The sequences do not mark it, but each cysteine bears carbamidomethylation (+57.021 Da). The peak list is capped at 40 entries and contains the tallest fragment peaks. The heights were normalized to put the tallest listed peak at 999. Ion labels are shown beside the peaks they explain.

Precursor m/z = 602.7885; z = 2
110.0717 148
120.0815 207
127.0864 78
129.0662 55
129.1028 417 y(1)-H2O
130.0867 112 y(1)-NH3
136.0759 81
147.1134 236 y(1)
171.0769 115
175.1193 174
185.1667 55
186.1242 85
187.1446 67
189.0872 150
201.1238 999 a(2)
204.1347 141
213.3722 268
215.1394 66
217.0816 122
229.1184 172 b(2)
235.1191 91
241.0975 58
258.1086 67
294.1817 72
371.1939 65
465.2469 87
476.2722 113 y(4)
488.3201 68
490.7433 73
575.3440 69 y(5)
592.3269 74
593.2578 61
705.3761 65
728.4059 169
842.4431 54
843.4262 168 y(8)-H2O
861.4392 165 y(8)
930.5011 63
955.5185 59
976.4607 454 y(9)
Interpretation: DIDGNDVSLEK
Match confidence: 0.99
Modified residues: none
Formula: C49H81N13O22
Calculated monoisotopic mass: 1203.5619 Da
Matched intensity: 50%
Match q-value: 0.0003

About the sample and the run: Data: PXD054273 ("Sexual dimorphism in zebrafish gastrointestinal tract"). This one is from Danio rerio. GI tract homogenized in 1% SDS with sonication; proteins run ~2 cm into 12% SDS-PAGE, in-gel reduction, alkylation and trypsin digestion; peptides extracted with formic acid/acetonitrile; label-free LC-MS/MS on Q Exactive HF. Conditions of this sample: material: gastrointestinal tract. Protein digestion was performed with trypsin. The instrument was Q Exactive HF, and the fragmentation method was HCD.